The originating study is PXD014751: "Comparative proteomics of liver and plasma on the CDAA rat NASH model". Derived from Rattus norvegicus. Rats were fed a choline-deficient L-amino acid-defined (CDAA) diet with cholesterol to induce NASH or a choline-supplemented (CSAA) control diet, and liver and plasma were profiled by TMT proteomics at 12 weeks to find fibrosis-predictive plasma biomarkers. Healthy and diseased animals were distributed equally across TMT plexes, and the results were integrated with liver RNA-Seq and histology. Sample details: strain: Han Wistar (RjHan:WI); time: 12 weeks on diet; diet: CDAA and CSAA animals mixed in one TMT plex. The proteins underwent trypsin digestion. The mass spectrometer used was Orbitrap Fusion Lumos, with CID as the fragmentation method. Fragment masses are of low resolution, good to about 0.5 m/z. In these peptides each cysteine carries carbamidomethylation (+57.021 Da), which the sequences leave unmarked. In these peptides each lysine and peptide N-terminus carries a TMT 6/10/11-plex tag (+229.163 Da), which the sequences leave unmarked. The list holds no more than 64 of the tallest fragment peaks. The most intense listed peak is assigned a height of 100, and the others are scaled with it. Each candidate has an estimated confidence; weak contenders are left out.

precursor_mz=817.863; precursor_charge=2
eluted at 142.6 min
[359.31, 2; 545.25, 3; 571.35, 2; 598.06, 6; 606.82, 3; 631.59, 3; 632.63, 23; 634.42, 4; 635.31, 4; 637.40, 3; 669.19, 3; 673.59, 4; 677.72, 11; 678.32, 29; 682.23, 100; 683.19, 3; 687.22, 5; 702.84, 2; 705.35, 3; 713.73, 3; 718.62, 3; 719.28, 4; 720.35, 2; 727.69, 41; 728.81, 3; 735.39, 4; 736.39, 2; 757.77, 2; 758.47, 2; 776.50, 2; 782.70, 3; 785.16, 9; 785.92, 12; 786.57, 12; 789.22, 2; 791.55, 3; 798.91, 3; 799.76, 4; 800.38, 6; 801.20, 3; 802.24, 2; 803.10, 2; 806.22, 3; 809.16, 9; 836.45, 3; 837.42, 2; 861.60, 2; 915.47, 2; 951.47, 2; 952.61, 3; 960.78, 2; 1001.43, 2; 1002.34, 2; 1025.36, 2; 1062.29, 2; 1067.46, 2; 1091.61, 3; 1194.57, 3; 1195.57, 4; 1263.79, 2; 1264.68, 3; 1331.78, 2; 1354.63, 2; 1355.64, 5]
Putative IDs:
1. EFQTTDDQCVY (fairly confident)
Modifications: only the fixed ones; Calculated monoisotopic mass: 1633.7133 Da; Share of listed intensity explained: 9%; Cleavages seen: 7 of 10; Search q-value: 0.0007; Species: Rattus norvegicus; Measured neutral mass: 1633.711 Da; Termini: one end was not made by the enzyme; Stretches of unproven order: F2-Q3, D7-Q8, V10-Y11
Annotation:
809.16 → precursor-H2O(2+)
634.42 → b3
735.39 → b4
836.45 → b5
1194.57 → b8
1001.43 → y8
736.39 → b4 13C
1354.63 → b9
359.31 → b1
951.47 → b6
837.42 → b5 13C